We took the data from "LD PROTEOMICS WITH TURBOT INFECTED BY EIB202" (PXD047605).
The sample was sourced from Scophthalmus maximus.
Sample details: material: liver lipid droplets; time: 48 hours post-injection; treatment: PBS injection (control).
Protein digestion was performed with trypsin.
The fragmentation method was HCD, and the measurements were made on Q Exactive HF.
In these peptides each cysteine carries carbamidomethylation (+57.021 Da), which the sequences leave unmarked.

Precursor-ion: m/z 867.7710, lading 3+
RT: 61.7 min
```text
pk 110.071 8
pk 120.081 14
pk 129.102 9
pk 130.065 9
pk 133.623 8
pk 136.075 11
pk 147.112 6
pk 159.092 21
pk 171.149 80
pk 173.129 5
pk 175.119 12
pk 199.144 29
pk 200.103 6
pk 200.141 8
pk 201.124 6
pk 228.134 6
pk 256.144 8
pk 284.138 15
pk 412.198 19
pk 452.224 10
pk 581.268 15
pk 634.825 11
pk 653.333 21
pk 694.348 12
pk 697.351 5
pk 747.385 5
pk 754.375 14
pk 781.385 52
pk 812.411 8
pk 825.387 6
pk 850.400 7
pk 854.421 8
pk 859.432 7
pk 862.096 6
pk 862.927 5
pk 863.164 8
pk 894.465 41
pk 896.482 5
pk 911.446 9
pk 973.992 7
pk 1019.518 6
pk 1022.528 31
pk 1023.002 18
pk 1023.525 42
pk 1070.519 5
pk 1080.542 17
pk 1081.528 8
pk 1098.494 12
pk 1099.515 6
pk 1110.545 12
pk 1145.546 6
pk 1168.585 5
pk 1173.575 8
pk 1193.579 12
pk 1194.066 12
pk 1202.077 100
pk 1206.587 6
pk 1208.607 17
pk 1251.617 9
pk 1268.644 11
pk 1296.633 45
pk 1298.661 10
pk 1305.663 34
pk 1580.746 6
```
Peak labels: 175.119 is y1 +R, 452.224 is y3 +YN, 581.268 is y4 +Q[Deamidated], 694.348 is y5 +L, 781.385 is y6 +S, 894.465 is y7 +I, 1022.528 is y8 +Q, 1208.607 is y9 +W, 1305.663 is y10 +P, 653.333 is y10^2+, 1023.002 is y16^2+, 1080.542 is y17^2+ +D, 1173.575 is y19^2+ +GE, 1202.077 is y20^2+ +G, 1251.617 is y21^2+ +V, 199.144 is b2 +VV, 812.411 is b8, 1023.525 is b10 +PN, 1110.545 is b11 +S, 1296.633 is b12 +W, 697.351 is b13^2+ +P, 854.421 is b15^2+ +WQ, 1193.579 is y20-NH3^2+, 171.149 is a2, 1268.644 is a12, 862.096 is precursor-NH3^3+, 173.129 is IS-CO internal, 201.124 is IS internal, 256.144 is WP-CO internal, 284.138 is WP internal, 412.198 is PWQ internal, 136.075 is imm. Y, 159.092 is imm. W
Assignment: VVGGEDVRPNSWPWQISLQ[Deamidated]YNR - 0.55; alternatively VVGGEDVRPNSWPWQISLQYN[Deamidated]R - 0.40
Neutral mass: 2600.291 Da